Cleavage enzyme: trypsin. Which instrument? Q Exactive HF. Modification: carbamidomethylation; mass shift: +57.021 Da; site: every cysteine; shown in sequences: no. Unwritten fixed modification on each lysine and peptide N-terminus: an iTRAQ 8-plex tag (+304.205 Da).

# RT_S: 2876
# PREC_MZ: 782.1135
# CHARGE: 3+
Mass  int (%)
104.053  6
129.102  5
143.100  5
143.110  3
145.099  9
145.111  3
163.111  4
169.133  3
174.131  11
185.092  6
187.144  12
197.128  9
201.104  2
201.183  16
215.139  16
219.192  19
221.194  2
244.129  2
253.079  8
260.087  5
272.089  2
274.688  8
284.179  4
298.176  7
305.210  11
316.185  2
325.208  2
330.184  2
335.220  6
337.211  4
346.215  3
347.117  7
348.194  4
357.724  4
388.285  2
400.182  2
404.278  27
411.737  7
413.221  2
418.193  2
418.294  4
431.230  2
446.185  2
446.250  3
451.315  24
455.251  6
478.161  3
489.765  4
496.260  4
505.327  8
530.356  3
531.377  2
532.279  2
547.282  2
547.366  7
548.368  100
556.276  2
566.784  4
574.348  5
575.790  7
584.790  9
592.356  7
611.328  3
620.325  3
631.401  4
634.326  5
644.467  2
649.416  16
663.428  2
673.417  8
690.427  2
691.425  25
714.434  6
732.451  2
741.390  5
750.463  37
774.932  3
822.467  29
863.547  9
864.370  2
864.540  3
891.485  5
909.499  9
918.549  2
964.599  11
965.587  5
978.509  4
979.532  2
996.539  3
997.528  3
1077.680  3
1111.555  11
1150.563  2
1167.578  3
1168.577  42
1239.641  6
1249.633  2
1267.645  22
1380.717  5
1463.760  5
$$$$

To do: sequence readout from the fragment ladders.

The precursor m/z of 782.1135 at charge 3+ translates to a neutral mass of 2343.319 Da.

From a start of water plus a proton (19.018), the y ions read from the C-terminal end:
y1 451.315: +432.297 = K(+304.21)
y2 548.368: +97.053 = P
y3 649.416: +101.048 = T
y4 750.463: +101.047 = T
y5 863.547: +113.084 = L/I
y6 964.599: +101.052 = T
y7 1077.680: +113.081 = L/I
Subtract the last y ion from the whole peptide (MH+): 1266.65 = a gap, left open

b ladder, starting at 1.007 for a proton, read from the N-terminus:
b1 404.278: +403.271 = V with the terminal +304.21
b2 505.327: +101.049 = T
b3 592.356: +87.029 = S
b4 691.425: +99.069 = V
b5 822.467: +131.042 = M
b6 909.499: +87.032 = S
b8 1111.555: +202.056 = possibly D + S
b9 1168.577: +57.022 = G
b10 1267.645: +99.068 = V
b11 1380.717: +113.072 = L/I

Partial sequence: VTSVMS[202.056]GVLTLTTPK. L stands for leucine or isoleucine, which have the same mass.

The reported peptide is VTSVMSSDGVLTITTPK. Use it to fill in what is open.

- SD: calculated 202.059, observed 202.056
Total: 2343.318 Da calculated, 2343.319 Da from the precursor.

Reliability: almost certain, 99%
Peak labels: immonium M = 104.053; LT-CO internal = 187.144; LT-H2O internal = 197.128; LT internal = 215.139; SDG internal = 260.087; y2^2+ = 274.688; TIT-H2O internal = 298.176; intact tag = 305.210; TIT internal = 316.185; y3^2+ = 325.208; SSDG internal = 347.117; b1 = 404.278; y1 = 451.315; b2 = 505.327; y2-H2O = 530.356; y2 = 548.368; b3-H2O = 574.348; b3 = 592.356; y3-H2O = 631.401; y3 = 649.416; a4 = 663.428; b4-H2O = 673.417; b4 = 691.425; y4-H2O = 732.451; y4 = 750.463; b5 = 822.467; y5 = 863.547; b6-H2O = 891.485; b6 = 909.499; y6 = 964.599; y7 = 1077.680; b8 = 1111.555; b9-H2O = 1150.563; b9 = 1168.577; b10-H2O = 1249.633; b10 = 1267.645; b11 = 1380.717; b12-H2O = 1463.760